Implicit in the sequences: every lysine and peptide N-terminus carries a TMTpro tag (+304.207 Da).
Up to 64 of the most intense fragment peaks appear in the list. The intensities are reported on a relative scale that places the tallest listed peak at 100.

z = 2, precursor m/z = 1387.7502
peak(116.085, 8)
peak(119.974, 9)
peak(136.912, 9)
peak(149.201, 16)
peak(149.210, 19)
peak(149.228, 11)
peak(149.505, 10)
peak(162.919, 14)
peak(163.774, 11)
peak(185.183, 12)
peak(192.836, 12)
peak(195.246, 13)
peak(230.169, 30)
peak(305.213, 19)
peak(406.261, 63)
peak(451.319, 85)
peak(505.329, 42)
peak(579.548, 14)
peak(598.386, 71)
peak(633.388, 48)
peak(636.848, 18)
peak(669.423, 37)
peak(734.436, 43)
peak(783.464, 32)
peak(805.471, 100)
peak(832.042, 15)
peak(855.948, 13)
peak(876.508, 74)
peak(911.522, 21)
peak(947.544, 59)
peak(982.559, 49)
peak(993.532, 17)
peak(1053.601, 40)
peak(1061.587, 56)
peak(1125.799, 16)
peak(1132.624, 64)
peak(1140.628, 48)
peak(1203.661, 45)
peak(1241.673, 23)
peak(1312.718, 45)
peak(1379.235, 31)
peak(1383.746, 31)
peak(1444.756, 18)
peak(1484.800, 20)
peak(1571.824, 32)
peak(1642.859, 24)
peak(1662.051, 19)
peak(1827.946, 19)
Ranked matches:
* TVQTAAANAASTAATSAAQNAFK [0.99]
Modified residues: only the fixed ones
Molecular formula: C106[13C]14H198N30[15N]4O40
Precursor error: +0.1 ppm
Bonds covered: 22 of 22
Source protein: Secretory carrier-associated membrane protein 1 (Scamp1, Q8K021)
Location: 312-334
Protein's organism: Mus musculus
Precursor neutral mass: 2773.486 Da
Order not shown by the fragments: none
Interpreted peaks: 305.213 = tag ion, 406.261 = b(1), 451.319 = y(1), 505.329 = b(2), 598.386 = y(2), 633.388 = b(3), 669.423 = y(3), 734.436 = b(4), 783.464 = y(4), 805.471 = b(5), 876.508 = b(6), 911.522 = y(5), 947.544 = b(7), 982.559 = y(6), 1053.601 = y(7), 1061.587 = b(8), 1132.624 = b(9), 1140.628 = y(8), 1203.661 = b(10), 1241.673 = y(9), 1312.718 = y(10), 1379.235 = prec-17^2, 1383.746 = y(11), 1444.756 = b(13)-18, 1484.800 = y(12), 1571.824 = y(13), 1642.859 = y(14), 1827.946 = y(16)

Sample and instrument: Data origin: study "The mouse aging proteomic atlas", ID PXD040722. Material from Mus musculus was analysed. Conditions of this sample: strain: C57BL/6J; genotype: wild type; mixed in run: ages 6, 15, 24 and 30 months. Digest: trypsin. Instrument | Orbitrap Fusion Lumos.